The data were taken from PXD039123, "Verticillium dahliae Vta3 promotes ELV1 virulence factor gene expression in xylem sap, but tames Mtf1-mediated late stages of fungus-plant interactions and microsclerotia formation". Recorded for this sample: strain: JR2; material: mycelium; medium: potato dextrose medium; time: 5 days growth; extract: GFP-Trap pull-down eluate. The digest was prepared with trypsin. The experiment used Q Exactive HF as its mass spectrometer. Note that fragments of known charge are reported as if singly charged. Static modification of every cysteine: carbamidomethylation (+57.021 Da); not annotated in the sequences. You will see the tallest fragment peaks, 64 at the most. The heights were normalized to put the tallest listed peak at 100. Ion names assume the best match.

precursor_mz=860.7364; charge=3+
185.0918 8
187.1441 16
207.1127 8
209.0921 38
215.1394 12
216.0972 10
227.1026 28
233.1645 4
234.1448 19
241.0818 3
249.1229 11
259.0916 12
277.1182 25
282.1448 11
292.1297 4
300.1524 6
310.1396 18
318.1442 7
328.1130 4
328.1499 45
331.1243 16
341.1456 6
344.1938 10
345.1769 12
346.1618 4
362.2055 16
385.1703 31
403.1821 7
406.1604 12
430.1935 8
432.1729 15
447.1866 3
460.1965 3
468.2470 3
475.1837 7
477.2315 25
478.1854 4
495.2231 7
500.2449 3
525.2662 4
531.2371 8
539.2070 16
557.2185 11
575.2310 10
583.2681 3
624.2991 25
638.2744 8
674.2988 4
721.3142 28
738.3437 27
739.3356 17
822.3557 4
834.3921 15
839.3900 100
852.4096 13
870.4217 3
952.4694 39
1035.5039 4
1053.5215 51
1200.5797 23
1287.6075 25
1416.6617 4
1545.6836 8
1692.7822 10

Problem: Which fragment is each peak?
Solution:
ion	m/z
TL-CO internal	187.14
TL internal	215.14
TN internal	216.10
b2-H2O	227.10
y2	234.14
EE-H2O internal	241.08
FT internal	249.12
EE internal	259.09
FE internal	277.12
b3-H2O	328.15
DQS internal	331.12
y3-H2O	344.19
y3-NH3	345.18
b3	346.16
y3	362.21
b4-H2O	385.17
b4	403.18
FEE internal	406.16
b5	460.20
y4	477.23
b6-H2O	557.22
b6	575.23
y5	624.30
b7	674.30
y6-NH3	721.31
y6	738.34
y7-NH3	822.36
y7	839.39
b9-H2O	870.42
y8	952.47
b10	1035.50
y9	1053.52
y10	1200.58
y11	1287.61
y12	1416.66
y14	1692.78

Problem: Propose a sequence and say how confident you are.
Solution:
1. (+42.01)-TTTGGDVTLFEESFTITNFDQSK	very strong

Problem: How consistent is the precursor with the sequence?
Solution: theoretical_mz=860.7378; error=-1.6 ppm.